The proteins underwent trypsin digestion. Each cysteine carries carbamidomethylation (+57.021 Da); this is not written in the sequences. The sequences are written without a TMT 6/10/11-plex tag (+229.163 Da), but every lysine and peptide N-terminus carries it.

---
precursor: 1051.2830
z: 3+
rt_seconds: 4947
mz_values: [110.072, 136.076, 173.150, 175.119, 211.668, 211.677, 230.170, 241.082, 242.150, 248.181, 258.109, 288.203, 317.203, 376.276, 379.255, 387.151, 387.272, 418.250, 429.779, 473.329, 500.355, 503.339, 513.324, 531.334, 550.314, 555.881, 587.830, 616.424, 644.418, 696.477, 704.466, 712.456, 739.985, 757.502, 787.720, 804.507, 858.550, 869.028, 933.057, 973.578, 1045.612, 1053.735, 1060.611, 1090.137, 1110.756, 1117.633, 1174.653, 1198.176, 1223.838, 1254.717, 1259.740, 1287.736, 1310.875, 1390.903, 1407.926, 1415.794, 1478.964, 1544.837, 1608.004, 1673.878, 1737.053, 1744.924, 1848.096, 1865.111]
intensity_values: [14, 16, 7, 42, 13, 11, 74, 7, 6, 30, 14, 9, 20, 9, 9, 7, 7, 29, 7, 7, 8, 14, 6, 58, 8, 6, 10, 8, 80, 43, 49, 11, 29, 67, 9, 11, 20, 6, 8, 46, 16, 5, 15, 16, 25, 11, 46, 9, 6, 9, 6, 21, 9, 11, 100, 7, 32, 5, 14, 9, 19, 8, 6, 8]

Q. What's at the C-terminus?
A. Arginine, symbol R.

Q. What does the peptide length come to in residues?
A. 26 residues.

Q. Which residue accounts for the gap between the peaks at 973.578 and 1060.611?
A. The peaks are 87.033 apart, matching serine (S) with residue mass 87.032.

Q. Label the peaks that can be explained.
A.
  175.119 y1
  230.170 tag ion
  242.150 int(LQ)
  258.109 int(QE)
  288.203 y2
  317.203 b1
  387.151 int(QEE)
  387.272 y3
  418.250 b2
  500.355 y4
  503.339 a3
  513.324 b3-H2O
  531.334 b3
  555.881 y8++
  616.424 a4
  644.418 b4
  696.477 y6
  704.466 y11++
  712.456 int(PSLGK)
  739.985 y12++
  757.502 b5
  804.507 y13++
  858.550 b6
  869.028 y14++
  933.057 y15++
  973.578 b7
  1045.612 p-NH3+++
  1053.735 y7
  1060.611 b8
  1090.137 y19++
  1110.756 y8
  1117.633 b9
  1174.653 b10
  1198.176 y21++
  1223.838 y9
  1254.717 y22++
  1259.740 a11
  1287.736 b11
  1310.875 y10
  1390.903 y11-NH3
  1407.926 y11
  1415.794 b12
  1478.964 y12
  1544.837 b13
  1608.004 y13
  1673.878 b14
  1737.053 y14
  1744.924 b15
  1848.096 y15-NH3
  1865.111 y15

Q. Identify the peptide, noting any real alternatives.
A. {"STLLLTDSGGLQEEAPSLGKPVLVLR": "very high"}